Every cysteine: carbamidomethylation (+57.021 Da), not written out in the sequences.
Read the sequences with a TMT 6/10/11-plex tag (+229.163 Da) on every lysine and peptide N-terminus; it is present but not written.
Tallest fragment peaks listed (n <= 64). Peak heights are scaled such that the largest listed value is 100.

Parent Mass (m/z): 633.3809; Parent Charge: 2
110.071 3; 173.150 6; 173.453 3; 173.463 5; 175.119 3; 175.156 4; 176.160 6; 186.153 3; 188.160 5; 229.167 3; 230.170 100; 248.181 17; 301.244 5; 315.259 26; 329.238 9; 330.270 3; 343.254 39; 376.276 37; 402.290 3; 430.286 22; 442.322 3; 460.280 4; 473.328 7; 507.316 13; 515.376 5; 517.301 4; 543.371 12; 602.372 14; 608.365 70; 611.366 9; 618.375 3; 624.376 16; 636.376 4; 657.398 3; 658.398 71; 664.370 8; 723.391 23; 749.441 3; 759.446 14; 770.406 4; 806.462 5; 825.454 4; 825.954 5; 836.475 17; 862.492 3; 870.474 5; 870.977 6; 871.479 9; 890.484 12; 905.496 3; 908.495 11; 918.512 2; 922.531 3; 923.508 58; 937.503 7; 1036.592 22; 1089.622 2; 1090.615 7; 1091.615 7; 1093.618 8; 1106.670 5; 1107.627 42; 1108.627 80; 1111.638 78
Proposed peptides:
#1 LSLDTMK, probability 0.99
Mods: only the fixed ones; Mass error: +0.5 ppm; Explained intensity: 55%; Bonds covered: 6 of 6; Protein match: Dynein axonemal heavy chain 8 (DNAH8, Q96JB1); Location: 856-862; Taxon: Homo sapiens; Measured neutral mass: 1264.747 Da; Residues the ladder does not order: none
Peak annotations: 230.17: whole tag, 315.26: a1, 343.25: b1, 376.28: y1, 402.29: a2, 430.29: b2, 507.32: y2, 515.38: a3, 543.37: b3, 608.37: y3, 624.38: precursor-H2O²⁺, 658.40: b4, 723.39: y4, 759.45: b5, 836.48: y5, 862.49: a6, 890.48: b6, 905.50: y6-H2O, 923.51: y6

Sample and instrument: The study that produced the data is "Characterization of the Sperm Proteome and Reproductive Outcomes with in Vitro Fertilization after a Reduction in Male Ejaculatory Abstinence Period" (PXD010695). The sample was taken from Homo sapiens. Experimental condition: material: sperm from semen; clinical group: normal. Proteolytic enzyme: trypsin. Instrument and fragmentation method: Orbitrap Fusion, HCD.